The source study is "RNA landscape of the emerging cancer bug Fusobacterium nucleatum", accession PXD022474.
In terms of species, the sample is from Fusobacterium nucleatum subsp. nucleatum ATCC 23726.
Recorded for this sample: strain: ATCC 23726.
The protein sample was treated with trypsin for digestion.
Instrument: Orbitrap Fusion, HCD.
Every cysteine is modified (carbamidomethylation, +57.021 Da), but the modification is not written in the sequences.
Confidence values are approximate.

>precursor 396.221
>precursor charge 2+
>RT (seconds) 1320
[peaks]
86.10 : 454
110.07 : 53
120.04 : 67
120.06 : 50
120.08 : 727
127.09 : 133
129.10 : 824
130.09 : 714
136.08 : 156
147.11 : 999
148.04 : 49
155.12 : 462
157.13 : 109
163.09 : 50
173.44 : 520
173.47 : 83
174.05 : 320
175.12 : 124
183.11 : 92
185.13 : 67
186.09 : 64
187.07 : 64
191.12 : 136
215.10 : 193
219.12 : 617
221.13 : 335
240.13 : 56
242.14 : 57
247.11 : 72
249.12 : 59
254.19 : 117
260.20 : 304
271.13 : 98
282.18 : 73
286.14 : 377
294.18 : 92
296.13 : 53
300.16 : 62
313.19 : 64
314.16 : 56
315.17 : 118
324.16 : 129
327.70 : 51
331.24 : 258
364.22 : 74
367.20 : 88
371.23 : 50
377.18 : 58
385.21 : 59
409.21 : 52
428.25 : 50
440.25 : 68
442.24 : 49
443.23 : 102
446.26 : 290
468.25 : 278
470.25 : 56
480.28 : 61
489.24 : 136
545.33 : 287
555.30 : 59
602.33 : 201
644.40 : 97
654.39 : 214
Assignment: M[Oxidation]VVDALK
Estimated confidence: high
Other contenders: -
Formula: C34H62N8O11S
Calculated mass: 790.4259 Da
Explained intensity: 50%
Taxon: Fusobacterium nucleatum
Residues whose order the peaks leave open: none
Peak annotations: 147.11 -> y1; 260.20 -> y2; 331.24 -> y3; 446.26 -> y4; 545.33 -> y5; 644.40 -> y6; 247.11 -> b2; 129.10 -> y1-H2O; 130.09 -> y1-NH3; 428.25 -> y4-H2O; 183.11 -> b2-CH4SO; 282.18 -> b3-CH4SO; 468.25 -> b5-CH4SO; 219.12 -> a2; 364.22 -> precursor-CH4SO²⁺; 286.14 -> internal-VDA; 300.16 -> internal-DAL; 86.10 -> imm L/I